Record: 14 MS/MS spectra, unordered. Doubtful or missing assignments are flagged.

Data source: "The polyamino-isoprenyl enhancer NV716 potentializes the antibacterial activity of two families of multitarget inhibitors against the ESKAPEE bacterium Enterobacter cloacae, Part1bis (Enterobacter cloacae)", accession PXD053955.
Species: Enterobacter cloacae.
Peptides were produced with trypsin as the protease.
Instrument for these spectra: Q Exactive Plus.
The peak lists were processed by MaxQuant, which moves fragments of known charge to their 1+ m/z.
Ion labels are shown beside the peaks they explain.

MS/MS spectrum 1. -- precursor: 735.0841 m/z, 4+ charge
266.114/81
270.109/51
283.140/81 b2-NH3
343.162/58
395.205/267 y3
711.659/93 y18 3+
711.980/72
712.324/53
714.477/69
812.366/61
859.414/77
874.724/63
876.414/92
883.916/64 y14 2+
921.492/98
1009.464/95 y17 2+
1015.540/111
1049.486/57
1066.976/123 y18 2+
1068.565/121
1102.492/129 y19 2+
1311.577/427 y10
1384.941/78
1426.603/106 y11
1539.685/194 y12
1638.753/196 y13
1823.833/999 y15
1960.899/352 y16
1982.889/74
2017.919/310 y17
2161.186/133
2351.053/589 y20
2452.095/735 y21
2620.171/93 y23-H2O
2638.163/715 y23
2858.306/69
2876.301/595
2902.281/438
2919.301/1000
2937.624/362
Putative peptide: QK(carb)GETFADGHGQVLDTNRDWEDGYR
Est. probability: 85%

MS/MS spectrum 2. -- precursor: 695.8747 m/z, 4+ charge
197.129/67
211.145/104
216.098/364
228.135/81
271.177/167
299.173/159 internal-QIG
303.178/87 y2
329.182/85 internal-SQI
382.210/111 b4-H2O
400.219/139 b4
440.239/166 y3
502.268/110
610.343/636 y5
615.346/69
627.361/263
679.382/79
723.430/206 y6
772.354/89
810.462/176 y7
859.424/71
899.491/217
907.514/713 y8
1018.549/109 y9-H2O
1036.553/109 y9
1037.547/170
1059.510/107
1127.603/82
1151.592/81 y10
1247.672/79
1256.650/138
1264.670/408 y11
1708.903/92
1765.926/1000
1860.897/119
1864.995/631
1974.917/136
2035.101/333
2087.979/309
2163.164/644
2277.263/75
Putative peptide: LASQIGAGLVGVM(cam)YVLDEPSIGLHQR
Est. probability: 25%

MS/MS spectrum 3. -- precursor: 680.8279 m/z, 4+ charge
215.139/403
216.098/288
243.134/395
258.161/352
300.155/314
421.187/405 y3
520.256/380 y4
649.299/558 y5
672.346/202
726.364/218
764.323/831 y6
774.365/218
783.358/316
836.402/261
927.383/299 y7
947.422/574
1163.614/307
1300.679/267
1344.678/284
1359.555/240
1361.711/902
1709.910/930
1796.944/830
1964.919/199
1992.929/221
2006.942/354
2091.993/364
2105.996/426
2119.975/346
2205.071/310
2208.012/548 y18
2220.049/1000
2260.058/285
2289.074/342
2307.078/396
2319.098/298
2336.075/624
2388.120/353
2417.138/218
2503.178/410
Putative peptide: MQVGPK(succ)SEPIKGDVLNYDEVMDR
Est. probability: 20%
Could also be: MQVGPKSEPIK(succ)GDVLNYDEVMDR, probability 15%

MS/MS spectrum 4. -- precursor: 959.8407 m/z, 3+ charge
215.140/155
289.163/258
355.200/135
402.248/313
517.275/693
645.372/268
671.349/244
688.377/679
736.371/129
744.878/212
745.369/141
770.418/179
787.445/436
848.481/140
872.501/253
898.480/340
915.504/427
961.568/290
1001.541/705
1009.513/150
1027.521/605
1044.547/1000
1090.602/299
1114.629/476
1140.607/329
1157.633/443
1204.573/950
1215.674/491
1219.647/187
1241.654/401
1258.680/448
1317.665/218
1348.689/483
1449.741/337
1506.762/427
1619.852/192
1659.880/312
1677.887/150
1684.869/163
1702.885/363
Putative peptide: no peptide assigned

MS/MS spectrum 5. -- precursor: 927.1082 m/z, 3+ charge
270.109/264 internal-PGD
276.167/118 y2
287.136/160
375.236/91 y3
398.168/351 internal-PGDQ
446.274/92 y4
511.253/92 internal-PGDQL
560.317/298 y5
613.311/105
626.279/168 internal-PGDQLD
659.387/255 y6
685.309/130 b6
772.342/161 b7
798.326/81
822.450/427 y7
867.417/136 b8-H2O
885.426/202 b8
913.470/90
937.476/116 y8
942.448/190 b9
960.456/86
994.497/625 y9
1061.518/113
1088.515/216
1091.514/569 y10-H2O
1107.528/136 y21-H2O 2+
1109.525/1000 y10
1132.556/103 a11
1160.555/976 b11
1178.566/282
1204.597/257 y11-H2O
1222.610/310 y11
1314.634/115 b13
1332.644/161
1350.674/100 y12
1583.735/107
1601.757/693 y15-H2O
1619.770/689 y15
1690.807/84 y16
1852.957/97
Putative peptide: FD(-h2o)GFVHSIGFAPGDQLDGDYVNAVTR
Est. probability: 50%
Could also be: FDGFVHS(-h2o)IGFAPGDQLDGDYVNAVTR, probability 25%

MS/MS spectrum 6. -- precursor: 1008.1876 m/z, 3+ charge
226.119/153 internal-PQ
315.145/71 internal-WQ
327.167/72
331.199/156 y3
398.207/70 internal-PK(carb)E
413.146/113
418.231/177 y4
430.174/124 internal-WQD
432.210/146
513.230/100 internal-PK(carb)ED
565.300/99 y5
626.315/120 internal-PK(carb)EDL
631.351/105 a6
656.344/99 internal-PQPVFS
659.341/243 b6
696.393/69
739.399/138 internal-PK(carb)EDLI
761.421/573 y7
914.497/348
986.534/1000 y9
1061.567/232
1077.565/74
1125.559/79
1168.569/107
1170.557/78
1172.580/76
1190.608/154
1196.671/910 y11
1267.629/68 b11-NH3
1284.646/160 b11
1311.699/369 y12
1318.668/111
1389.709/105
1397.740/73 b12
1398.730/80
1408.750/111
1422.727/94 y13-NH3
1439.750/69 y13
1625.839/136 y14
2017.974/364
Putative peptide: YIGPEVPK(carb)EDLIWQDPLPQPVFSPSK
Est. probability: 40%

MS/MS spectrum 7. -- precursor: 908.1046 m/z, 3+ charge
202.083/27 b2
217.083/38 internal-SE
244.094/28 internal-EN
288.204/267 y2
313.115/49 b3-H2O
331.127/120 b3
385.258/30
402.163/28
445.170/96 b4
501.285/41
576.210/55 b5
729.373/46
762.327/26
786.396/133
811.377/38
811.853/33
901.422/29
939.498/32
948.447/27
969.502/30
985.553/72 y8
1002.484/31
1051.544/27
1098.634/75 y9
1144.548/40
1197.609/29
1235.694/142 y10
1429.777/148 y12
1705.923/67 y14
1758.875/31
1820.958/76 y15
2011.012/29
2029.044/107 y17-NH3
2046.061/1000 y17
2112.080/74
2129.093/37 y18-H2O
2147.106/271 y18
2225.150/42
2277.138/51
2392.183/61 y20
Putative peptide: (carb)-ASENMTPQDYIGHHLNNLQLDLR
Est. probability: 85%

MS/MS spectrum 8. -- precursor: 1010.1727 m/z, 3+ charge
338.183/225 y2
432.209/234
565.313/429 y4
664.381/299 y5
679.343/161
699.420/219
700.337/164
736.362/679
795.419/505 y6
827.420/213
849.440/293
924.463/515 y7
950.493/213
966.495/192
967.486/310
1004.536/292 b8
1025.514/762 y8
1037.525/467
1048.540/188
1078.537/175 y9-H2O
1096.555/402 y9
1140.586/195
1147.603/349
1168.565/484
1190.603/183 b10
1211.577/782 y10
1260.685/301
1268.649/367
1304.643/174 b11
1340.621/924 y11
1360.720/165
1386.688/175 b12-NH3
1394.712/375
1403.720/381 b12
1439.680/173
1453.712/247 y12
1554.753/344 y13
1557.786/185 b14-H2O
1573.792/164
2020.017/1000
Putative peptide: KIYADK(carb)LEGENVATLEDATEMVNLYR
Est. probability: 80%
Could also be: K(carb)IYADKLEGENVATLEDATEMVNLYR, probability 10%

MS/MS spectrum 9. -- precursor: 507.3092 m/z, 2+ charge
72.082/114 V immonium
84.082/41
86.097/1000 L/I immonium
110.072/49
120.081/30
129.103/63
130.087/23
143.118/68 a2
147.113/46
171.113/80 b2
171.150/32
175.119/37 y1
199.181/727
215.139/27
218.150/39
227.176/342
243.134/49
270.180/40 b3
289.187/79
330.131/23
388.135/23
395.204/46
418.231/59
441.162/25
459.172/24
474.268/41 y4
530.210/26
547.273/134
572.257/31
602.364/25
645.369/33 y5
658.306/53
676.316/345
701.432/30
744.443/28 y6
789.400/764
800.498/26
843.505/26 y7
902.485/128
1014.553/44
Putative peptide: AVVVK(carb)IADR
Est. probability: 60%

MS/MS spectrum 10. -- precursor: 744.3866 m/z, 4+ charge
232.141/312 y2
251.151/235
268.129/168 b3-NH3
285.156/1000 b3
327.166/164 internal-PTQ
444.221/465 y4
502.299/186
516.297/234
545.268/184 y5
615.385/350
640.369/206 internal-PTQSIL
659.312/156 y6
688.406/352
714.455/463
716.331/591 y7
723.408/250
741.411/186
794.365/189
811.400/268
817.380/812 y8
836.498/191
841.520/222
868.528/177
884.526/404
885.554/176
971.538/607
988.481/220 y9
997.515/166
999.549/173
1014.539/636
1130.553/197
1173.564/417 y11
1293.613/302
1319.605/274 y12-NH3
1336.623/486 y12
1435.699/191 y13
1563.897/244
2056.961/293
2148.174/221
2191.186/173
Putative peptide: NAVPTQSILTITSNVVYGQK(carb)TGNTPDGR
Est. probability: 40%

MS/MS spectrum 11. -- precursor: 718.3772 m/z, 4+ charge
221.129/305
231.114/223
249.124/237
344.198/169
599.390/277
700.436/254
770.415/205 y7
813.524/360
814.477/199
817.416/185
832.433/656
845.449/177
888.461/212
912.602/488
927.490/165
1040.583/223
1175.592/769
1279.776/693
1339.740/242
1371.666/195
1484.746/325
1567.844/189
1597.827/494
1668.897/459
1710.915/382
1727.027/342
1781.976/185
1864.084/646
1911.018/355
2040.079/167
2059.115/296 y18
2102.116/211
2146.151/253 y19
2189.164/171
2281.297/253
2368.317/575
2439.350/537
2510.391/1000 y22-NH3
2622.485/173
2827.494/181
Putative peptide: NDNK(carb)PLSPETWQHLKGLVTHQLSGK
Est. probability: 25%

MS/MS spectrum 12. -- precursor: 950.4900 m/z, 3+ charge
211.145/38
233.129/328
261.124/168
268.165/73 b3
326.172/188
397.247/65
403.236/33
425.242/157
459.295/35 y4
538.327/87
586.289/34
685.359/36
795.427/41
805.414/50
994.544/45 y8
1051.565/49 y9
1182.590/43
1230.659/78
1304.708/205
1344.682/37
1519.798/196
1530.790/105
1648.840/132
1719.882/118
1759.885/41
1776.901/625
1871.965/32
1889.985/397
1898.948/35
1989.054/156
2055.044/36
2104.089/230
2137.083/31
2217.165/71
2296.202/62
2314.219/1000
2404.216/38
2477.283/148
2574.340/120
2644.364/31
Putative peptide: VAPYPLDVLGAESQGM(cam)IGYMLQQALK
Est. probability: 20%
Could also be: VAPYPLD(cam)VLGAESQGMIGYMLQQALK, probability 5%

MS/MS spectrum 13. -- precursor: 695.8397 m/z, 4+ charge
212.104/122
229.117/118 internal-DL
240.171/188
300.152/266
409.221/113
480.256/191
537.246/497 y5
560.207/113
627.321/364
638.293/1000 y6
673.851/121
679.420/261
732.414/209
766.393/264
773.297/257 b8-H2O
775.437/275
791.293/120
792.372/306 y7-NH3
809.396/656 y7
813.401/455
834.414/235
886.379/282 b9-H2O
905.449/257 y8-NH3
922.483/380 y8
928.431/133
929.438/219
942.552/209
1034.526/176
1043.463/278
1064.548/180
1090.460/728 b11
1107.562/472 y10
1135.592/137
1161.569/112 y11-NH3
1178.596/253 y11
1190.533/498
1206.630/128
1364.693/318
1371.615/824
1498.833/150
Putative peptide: SGETEDATIADLAVGTAAGQIK(carb)TGSMSR
Est. probability: 40%

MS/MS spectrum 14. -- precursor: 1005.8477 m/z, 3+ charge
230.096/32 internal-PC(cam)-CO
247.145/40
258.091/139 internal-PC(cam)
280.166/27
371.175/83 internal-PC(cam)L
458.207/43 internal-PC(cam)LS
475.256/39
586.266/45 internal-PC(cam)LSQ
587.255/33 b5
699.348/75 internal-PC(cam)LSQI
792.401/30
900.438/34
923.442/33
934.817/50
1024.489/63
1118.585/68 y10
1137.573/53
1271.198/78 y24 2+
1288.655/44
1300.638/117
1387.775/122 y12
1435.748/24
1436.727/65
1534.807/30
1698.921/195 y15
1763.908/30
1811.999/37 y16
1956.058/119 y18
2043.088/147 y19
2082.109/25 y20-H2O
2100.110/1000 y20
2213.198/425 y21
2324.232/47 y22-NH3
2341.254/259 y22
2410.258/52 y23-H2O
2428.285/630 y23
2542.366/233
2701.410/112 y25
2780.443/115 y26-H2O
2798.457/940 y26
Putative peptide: SEPC(cam)LSQIGSGSLPVDRLPSEALTFTPR isolated at M+1
Est. probability: 90%